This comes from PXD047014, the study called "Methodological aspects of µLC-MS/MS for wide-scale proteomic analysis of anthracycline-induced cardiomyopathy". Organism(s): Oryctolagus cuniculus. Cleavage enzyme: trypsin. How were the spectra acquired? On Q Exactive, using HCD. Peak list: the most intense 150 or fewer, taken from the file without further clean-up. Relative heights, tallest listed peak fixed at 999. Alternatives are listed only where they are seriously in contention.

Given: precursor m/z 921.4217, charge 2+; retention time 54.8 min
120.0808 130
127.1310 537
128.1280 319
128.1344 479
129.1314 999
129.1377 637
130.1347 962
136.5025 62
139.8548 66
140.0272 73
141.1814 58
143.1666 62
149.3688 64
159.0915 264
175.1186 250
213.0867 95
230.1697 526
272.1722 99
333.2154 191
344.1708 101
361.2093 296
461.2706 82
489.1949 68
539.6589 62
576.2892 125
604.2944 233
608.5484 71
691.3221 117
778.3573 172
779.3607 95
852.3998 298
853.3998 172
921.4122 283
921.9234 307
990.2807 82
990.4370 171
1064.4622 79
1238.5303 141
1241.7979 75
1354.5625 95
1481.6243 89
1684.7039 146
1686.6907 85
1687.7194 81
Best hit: (+229.16)-MQDSSPDFENTWR - 0.99
Chemical formula: C76[13C]4H117N20[15N]O27S | Calculated mass: 1840.8253 Da | Error: +1.9 ppm | Explained intensity: 84% | Bonds covered: 8 of 12 | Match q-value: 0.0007 | Taxon: Oryctolagus cuniculus | Order not shown by the fragments: Q2-D3, P6-D7, F8-E9, N10-T11
Annotation:
120.0808: Imm-F
127.1310: tag reporter
128.1280: tag reporter
128.1344: tag reporter
129.1314: tag reporter
129.1377: tag reporter
130.1347: tag reporter
159.0915: Imm-W
175.1186: y1
213.0867: PD internal
230.1697: cleaved tag
333.2154: a1
344.1708: y2-NH3
361.2093: b1
461.2706: a2
489.1949: PDFE internal
576.2892: y4
604.2944: b3
691.3221: b4
778.3573: b5
779.3607: b5 iso1
852.3998: y6
853.3998: y6 iso1
921.4122: prec++
990.4370: b7
1064.4622: y8
1238.5303: y10
1481.6243: b11